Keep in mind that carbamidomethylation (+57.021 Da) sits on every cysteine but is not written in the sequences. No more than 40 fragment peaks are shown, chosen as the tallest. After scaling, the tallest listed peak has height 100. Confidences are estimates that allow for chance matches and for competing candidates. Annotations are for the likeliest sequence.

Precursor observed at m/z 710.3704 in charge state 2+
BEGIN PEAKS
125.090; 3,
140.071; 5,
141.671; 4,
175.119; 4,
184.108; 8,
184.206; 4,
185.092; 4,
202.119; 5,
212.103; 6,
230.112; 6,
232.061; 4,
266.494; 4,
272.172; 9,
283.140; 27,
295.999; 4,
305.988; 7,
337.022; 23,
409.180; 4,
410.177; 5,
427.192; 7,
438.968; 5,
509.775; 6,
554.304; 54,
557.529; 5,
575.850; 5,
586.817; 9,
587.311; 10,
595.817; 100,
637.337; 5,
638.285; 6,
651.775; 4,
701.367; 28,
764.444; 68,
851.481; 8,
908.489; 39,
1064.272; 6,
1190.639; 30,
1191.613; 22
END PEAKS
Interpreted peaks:
y1 +R	175.119
y2 +P	272.172
y5 +PGQ	554.304
y7 +PL	764.444
y8 +S	851.481
y9 +G	908.489
y12 +PGQ	1190.639
y12++	595.817
b2 +QT	230.112
y10-H2O++	509.775
y12-H2O++	586.817
y12-NH3++	587.311
y13-H2O++	637.337
b2-H2O	212.103
b7-H2O	638.285
a2	202.119
p-H2O++	701.367
int. SP	185.092
int. PGQ	283.140
int. PGQGS	427.192
Hits:
* QTPGQGSPLPGQPR (high)
Mods: none
Explained intensity: 78%
Backbone bonds with an ion: 7 of 13
Protein: CHD1 helical C-terminal domain containing protein 1 (CHCT1, Q86WR6)
Position in protein: 188-201
Taxon: Homo sapiens
Precursor neutral mass: 1418.726 Da

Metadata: The sample under study is from Homo sapiens. Method used for fragmentation: HCD.